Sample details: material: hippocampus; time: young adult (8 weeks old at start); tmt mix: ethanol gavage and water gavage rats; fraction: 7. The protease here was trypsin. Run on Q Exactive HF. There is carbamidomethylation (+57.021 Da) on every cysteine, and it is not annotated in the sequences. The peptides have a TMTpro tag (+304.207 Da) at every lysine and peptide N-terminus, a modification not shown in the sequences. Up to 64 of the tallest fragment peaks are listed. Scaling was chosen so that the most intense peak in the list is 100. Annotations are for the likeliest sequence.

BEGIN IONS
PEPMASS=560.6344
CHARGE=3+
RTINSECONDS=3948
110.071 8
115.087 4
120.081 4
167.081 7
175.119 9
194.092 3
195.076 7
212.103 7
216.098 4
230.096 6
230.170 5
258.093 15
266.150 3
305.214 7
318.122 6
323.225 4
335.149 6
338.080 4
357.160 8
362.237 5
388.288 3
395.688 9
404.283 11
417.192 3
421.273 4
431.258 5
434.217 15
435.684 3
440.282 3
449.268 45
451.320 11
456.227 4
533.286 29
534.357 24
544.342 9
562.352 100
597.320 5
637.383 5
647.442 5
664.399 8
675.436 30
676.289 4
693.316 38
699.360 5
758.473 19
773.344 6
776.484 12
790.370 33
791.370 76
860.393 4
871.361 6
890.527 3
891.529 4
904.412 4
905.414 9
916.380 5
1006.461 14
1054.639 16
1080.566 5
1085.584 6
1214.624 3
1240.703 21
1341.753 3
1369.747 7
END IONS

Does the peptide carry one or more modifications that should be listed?
No, nothing to report.

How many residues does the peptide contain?
Length: 12 residues.

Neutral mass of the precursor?
1678.881 Da, found by subtracting 1.00728 from the m/z and multiplying the difference by 3.

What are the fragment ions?
562.352 is b3, 449.268 is b2, 693.316 is y5, 790.370 is y6, 675.436 is b4, 533.286 is y4, 534.357 is a3, 758.473 is b5-18, 258.093 is int PC, 434.217 is y3, 776.484 is b5, 395.688 is y6(2+), 544.342 is b3-18, 175.119 is y1, 357.160 is int PCV, 212.103 is int NP, 305.214 is intact tag, 318.122 is y2-17, 335.149 is y2, 773.344 is y6-17, 230.096 is int PC-28, 431.258 is b2-18, 647.442 is a4, 362.237 is b1, 456.227 is int PCVV, 421.273 is a2, 216.098 is int TN, 904.412 is y7, 676.289 is y5-17, 417.192 is y3-17, 890.527 is b6

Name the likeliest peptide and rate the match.
GSIITNPCVVCR
Confidence in the match: secure

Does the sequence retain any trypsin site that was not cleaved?
Missed sites: 0.

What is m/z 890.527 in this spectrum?
m/z 890.527 represents b6, namely the first 6 residues (GSIITN), charge 1+.

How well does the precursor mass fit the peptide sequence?
theoretical_mz=560.6346; error=-0.3 ppm.